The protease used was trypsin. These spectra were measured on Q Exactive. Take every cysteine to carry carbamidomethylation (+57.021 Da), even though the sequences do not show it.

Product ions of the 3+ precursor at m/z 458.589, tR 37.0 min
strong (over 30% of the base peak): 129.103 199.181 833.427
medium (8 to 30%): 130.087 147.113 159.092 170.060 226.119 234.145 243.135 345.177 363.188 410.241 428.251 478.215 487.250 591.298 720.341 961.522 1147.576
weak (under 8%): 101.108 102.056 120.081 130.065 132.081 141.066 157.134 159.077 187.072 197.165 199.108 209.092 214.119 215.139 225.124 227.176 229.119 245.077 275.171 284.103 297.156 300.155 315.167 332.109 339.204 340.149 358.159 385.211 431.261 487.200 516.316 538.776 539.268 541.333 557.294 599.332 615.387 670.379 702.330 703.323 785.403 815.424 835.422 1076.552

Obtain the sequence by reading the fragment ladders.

Converting the precursor at m/z 458.589 (3+) to neutral mass gives 1372.745 Da.

y series, read from the C-terminus, starting from water plus a proton (19.018):
y1 147.113: +128.095 = K
y2 234.145: +87.032 = S
y3 363.188: +129.043 = E
y4 478.215: +115.027 = D
y5 591.298: +113.083 = L/I
y6 720.341: +129.043 = E
y7 833.427: +113.086 = L/I
y8 961.522: +128.095 = K
y9 1076.552: +115.030 = D
y10 1147.576: +71.024 = A
Whole peptide (MH+) minus the last y ion: 226.18 = possibly L/I + L/I

b series | from N-terminus | start H+ (1.007):
b2 227.176: +226.169 = possibly L/I + L/I
b 541.333: +314.157 = a gap (could be K + W, or Q + W, in either order)

That gives <226.169>ADKLELDESK; these steps do not settle the rest. L stands for leucine or isoleucine, which have the same mass.

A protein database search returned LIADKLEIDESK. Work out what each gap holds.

Gap 226.169 -> LI (226.168)
Total: 1372.745 Da calculated, 1372.745 Da from the precursor.

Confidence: 0.99
Matched peaks: {"147.113": "y1", "234.145": "y2", "363.188": "y3", "478.215": "y4", "591.298": "y5", "720.341": "y6", "833.427": "y7", "961.522": "y8", "1076.552": "y9", "538.776": "y9^2", "1147.576": "y10", "227.176": "b2", "541.333": "b5", "129.103": "y1-18", "130.087": "y1-17", "345.177": "y3-18", "702.330": "y6-18", "703.323": "y6-17", "199.181": "a2", "159.077": "internal AD-28", "187.072": "internal AD", "215.139": "internal LE-28", "225.124": "internal LE-18", "229.119": "internal ID", "243.135": "internal LE", "245.077": "internal DE", "300.155": "internal IAD", "315.167": "internal ADK", "332.109": "internal DES", "340.149": "internal EID-18", "358.159": "internal EID", "428.251": "internal IADK", "101.108": "immonium K", "102.056": "immonium E"}